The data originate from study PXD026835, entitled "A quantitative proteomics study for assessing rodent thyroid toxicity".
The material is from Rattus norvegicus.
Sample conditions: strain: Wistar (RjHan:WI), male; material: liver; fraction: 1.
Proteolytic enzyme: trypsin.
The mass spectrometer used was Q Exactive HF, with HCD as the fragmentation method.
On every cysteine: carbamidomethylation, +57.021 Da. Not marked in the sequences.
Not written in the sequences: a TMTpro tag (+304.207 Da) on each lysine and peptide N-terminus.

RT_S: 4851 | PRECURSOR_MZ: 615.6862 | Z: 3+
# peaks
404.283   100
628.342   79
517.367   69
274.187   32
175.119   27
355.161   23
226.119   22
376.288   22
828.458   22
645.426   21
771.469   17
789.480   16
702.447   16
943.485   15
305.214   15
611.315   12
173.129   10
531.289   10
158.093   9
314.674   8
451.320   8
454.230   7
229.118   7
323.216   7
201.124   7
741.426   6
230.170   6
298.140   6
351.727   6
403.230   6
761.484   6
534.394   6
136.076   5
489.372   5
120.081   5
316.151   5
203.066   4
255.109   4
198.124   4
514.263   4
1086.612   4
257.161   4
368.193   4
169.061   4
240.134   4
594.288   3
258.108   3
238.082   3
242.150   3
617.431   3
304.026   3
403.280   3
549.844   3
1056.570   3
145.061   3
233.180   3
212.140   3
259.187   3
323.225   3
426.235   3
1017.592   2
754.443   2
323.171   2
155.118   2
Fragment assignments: 145.061 [int GS] | 158.093 [y1-NH3] | 173.129 [int SL-CO] | 175.119 [y1] | 198.124 [int PQ-CO] | 201.124 [int SL] | 203.066 [int DS] | 226.119 [int PQ] | 229.118 [int LD] | 242.150 [int IQ] | 257.161 [y2-NH3] | 258.108 [int QE] | 274.187 [y2] | 298.140 [int SLD-H2O] | 305.214 [tag ion] | 314.674 [y5^2] | 316.151 [int SLD] | 355.161 [int PQE] | 376.288 [a1] | 403.230 [y3] | 404.283 [b1] | 426.235 [int SLPQ] | 454.230 [int PQEV] | 489.372 [a2] | 514.263 [y4-NH3] | 517.367 [b2] | 531.289 [y4] | 611.315 [y5-NH3] | 617.431 [a3] | 628.342 [y5] | 645.426 [b3] | 702.447 [b4] | 741.426 [y6] | 761.484 [a5] | 771.469 [b5-H2O] | 789.480 [b5] | 828.458 [y7] | 943.485 [y8] | 1017.592 [b7] | 1056.570 [y9] | 1086.612 [b8-H2O]
Hits:
1. VIQGSLDSLPQEVR - firm, 99%
Molecular formula: C74[13C]7H138N20[15N]2O26 | Calculated mass: 1844.0328 Da | Share of listed intensity explained: 88% | Cleavages seen: 13 of 13 | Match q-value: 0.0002 | Taxon: Rattus norvegicus | Order not fixed by the main ion series: none